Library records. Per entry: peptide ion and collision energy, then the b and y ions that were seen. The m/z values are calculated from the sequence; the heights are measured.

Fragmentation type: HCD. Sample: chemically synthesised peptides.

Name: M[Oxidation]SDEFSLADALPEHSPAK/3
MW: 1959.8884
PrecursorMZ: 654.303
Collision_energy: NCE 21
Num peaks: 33
147.113 4 y1
235.075 50 b2
270.150 2 y5²⁺
315.203 6 y3
350.102 16 b3
383.198 59 y7²⁺
402.235 7 y4
439.740 11 y8²⁺
475.259 21 y9²⁺
479.144 17 b4
532.772 12 y10²⁺
539.294 3 y5
568.291 29 y11²⁺
624.833 22 y12²⁺
626.213 12 b5
668.336 84 y6
713.245 6 b6
741.883 65 y14²⁺
765.389 100 y7
780.338 2 b14²⁺
806.404 32 y15²⁺
823.854 1 b15²⁺
826.329 5 b7
863.918 60 y16²⁺
878.473 7 y8
897.366 2 b8
907.434 29 y17²⁺
949.510 3 y9
1012.393 9 b9
1064.537 5 y10
1083.430 17 b10
1135.574 3 y11
1196.514 4 b11

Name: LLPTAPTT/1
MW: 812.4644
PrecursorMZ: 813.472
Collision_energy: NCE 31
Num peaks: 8
221.113 9 y2
227.175 7 b2
318.166 100 y3
389.203 24 y4
425.276 2 b4
496.313 10 b5
587.304 71 y6
700.388 3 y7

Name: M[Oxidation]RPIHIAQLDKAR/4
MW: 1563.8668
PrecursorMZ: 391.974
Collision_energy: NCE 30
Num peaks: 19
175.119 29 y1
187.629 14 y3²⁺
246.156 95 y2
326.173 79 b5²⁺
351.205 27 y9³⁺
365.714 25 y6²⁺
374.251 86 y3
382.715 40 b6²⁺
401.233 75 y7²⁺
418.234 49 b7²⁺
457.775 44 y8²⁺
482.263 35 b8²⁺
489.278 76 y4
514.281 100 b4
526.304 19 y9²⁺
602.362 40 y5
651.340 38 b5
730.421 14 y6
801.458 30 y7

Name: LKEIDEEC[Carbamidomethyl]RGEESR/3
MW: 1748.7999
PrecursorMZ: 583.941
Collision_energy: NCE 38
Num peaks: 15
175.119 9 y1
242.186 9 b2
262.151 37 y2
367.183 1 y6²⁺
371.229 10 b3
391.194 7 y3
447.198 19 y7²⁺
511.720 9 y8²⁺
520.236 1 y4
576.241 41 y9²⁺
577.258 15 y5
633.754 23 y10²⁺
690.296 45 y11²⁺
754.818 100 y12²⁺
818.865 13 y13²⁺

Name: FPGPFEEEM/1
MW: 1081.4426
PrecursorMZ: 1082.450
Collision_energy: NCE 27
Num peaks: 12
150.058 1 y1
245.128 13 b2
302.150 10 b3
399.203 15 b4
537.186 5 y4
546.271 14 b5
675.314 27 b6
781.307 37 y6
804.356 37 b7
838.329 38 y7
933.399 37 b8
935.382 100 y8

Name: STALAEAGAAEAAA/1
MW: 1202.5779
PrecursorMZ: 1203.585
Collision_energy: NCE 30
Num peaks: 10
260.124 30 b3
373.208 19 b4
444.245 58 b5
573.288 50 b6
644.325 52 b7
701.346 53 b8
772.384 100 b9
843.421 60 b10
972.463 42 b11
1043.500 22 b12

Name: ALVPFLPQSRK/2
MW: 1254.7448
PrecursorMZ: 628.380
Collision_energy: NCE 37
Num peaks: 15
185.128 73 b2
284.197 4 b3
303.214 1 y2
308.182 9 y5²⁺
364.724 5 y6²⁺
390.246 2 y3
438.259 1 y7²⁺
486.785 20 y8²⁺
518.305 3 y4
536.319 1 y9²⁺
615.357 100 y5
728.441 30 y6
875.510 21 y7
972.562 90 y8
1071.631 3 y9